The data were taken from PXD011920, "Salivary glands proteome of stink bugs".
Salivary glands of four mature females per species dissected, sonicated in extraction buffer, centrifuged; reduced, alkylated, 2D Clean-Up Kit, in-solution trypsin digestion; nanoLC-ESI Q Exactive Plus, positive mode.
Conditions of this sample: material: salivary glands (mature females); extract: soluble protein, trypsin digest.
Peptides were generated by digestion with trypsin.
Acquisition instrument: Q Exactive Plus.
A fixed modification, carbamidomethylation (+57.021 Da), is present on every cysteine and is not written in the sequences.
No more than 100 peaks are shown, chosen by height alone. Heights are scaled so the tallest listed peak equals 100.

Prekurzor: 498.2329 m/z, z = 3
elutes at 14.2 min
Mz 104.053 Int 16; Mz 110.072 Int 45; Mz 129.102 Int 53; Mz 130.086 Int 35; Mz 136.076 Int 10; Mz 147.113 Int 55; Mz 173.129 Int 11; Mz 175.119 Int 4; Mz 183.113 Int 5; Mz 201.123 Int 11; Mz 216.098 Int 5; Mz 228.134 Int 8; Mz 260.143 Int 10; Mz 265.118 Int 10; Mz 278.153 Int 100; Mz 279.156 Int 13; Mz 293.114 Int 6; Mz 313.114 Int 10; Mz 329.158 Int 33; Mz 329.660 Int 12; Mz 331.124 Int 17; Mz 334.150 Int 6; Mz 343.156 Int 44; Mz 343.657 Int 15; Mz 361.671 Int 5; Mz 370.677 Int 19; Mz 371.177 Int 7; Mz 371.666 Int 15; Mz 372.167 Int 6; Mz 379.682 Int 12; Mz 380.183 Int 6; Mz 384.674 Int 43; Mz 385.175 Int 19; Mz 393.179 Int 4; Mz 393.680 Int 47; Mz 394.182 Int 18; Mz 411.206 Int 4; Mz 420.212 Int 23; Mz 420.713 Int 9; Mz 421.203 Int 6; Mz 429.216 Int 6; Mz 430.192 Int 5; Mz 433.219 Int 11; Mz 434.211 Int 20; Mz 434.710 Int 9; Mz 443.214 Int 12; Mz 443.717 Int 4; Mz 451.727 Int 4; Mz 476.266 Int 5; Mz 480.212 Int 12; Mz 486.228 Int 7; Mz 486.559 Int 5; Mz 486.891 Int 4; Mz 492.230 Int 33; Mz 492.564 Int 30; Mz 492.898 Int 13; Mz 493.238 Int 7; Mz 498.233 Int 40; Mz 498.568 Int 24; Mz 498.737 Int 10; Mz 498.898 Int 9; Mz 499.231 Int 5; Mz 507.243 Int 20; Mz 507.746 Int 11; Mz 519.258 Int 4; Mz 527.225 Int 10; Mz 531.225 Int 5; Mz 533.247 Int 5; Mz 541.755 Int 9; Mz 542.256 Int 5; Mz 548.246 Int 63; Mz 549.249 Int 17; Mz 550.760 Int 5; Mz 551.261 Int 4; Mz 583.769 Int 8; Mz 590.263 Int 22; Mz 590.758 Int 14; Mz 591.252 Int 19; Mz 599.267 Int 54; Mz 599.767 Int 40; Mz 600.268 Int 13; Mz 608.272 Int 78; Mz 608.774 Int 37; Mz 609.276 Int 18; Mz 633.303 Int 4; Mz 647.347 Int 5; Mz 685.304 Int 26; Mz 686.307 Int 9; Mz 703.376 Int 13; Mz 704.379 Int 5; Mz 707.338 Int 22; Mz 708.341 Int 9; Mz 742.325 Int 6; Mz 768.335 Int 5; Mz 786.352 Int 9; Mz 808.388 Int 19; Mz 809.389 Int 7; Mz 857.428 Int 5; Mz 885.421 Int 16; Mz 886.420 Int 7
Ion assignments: none made
Match: unknown
Neutral mass: 1491.677 Da